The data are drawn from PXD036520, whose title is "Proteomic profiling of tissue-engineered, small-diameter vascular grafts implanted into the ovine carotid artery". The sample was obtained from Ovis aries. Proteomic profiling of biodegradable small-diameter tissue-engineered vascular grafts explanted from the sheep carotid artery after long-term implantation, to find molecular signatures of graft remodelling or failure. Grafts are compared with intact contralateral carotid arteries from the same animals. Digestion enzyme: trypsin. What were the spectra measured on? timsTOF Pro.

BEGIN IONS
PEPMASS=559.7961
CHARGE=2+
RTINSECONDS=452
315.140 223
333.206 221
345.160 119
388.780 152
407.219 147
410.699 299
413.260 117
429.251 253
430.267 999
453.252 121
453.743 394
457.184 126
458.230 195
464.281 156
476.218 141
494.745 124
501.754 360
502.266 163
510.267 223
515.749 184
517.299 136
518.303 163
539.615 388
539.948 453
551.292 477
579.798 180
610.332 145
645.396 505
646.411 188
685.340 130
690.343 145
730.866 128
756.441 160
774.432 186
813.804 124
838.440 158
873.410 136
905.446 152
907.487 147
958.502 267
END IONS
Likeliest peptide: VNMEKSPSVK
Estimated confidence: very high
PTMs: none
Formula: C47H83N13O16S
Bond coverage: 6 of 9
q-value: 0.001
Precursor neutral mass: 1117.578 Da
Residues the ladder does not order: N2-M3, P7-S8, V9-K10
Labelled peaks:
  430.267 y(4)
  517.299 y(5)
  645.396 y(6)
  774.432 y(7)
  510.267 y(9)^2
  345.160 b(3)
  873.410 b(8)
  501.754 y(9)-NH3^2
  457.184 b(4)-NH3
  551.292 precursor-NH3^2
  476.218 internal-MEKS